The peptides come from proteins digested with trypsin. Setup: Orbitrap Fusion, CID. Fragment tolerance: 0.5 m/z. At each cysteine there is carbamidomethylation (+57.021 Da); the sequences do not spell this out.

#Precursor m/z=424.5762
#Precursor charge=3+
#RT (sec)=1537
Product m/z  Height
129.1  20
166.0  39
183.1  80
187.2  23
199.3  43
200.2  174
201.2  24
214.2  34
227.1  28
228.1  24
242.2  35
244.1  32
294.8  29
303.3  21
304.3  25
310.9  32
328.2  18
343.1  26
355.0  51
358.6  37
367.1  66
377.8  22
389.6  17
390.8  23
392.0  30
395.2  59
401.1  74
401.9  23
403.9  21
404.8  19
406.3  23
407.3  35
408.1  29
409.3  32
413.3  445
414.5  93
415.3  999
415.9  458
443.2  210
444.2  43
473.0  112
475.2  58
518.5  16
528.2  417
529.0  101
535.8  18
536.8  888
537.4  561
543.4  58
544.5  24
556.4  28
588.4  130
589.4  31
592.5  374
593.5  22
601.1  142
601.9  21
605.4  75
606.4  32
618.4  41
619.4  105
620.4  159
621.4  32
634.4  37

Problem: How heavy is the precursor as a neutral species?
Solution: Subtract 1.00728 from the m/z and multiply the result by 3: 1270.707 Da.

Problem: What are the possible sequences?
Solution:
- AQQDLKLAQEK, probability 99%

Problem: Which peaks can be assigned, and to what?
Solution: 183.1 -> b2-NH3; 200.2 -> b2; 328.2 -> b3; 415.3 -> y7++; 443.2 -> b4; 444.2 -> b4 13C; 473.0 -> y8++; 475.2 -> y4; 536.8 -> y9++; 556.4 -> b5; 588.4 -> y5; 589.4 -> y5 13C; 601.1 -> y10++